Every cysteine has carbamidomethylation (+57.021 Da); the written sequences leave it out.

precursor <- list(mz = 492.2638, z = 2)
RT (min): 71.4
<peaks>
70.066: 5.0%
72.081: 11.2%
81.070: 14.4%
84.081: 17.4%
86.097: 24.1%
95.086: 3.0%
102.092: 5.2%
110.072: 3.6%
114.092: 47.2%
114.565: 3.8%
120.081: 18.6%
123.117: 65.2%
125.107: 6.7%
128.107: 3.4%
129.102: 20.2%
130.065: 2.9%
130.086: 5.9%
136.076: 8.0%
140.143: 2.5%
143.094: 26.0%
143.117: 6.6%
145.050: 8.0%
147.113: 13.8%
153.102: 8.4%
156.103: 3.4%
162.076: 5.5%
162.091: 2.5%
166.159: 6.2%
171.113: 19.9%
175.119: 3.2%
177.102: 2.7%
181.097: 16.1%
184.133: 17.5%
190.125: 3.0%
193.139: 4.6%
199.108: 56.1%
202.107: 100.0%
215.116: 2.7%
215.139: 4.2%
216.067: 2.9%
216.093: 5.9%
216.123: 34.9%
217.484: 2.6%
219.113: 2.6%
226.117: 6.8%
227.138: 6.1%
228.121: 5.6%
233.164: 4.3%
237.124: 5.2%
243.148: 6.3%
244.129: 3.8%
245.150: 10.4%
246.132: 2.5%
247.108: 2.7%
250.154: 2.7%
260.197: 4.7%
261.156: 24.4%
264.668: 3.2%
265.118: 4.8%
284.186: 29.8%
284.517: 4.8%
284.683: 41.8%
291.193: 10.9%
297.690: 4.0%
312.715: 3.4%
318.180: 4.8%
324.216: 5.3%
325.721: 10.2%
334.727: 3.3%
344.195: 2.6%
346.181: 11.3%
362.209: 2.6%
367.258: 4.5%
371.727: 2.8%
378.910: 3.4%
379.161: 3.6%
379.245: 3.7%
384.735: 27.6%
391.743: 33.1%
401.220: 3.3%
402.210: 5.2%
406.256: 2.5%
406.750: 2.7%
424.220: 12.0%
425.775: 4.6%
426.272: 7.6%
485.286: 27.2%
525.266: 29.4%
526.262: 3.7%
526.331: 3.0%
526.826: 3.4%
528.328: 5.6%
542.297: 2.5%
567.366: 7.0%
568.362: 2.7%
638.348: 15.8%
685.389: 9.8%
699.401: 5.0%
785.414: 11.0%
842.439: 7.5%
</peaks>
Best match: [Acetyl]-VGFITYNK
Estimated confidence: 85%
Modifications: acetylation on the N-terminus
Formula: C47H70N10O13
Monoisotopic mass: 982.5124 Da
Bonds covered: 7 of 7
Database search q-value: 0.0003
Protein match: SEC24 homolog D, COPII coat complex component (Sec24d, Q6NXL1)
Position in protein: 485-492
Organism: Mus musculus
Order not shown by the fragments: none
Peaks accounted for: V immonium at 72.081 | K-NH3 immonium at 84.081 | L/I immonium at 86.097 | a1 at 114.092 | F immonium at 120.081 | y1-H2O at 129.102 | y1-NH3 at 130.086 | Y immonium at 136.076 | y1 at 147.113 | a2 at 171.113 | b2-H2O at 181.097 | b2 at 199.108 | y2-NH3 at 244.129 | y2 at 261.156 | a3 at 318.180 | int FIT-H2O at 344.195 | b3 at 346.181 | int FIT at 362.209 | int TYN at 379.161 | y3 at 424.220 | y4 at 525.266 | b5-H2O at 542.297 | y5 at 638.348 | y6 at 785.414 | y7 at 842.439

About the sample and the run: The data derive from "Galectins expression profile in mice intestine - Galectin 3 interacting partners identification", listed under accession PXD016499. The sample was prepared from Mus musculus. Experimental condition: strain: C57BL/6; material: jejunum enterocytes. The peptides result from digestion with trypsin. Fragmentation method: HCD.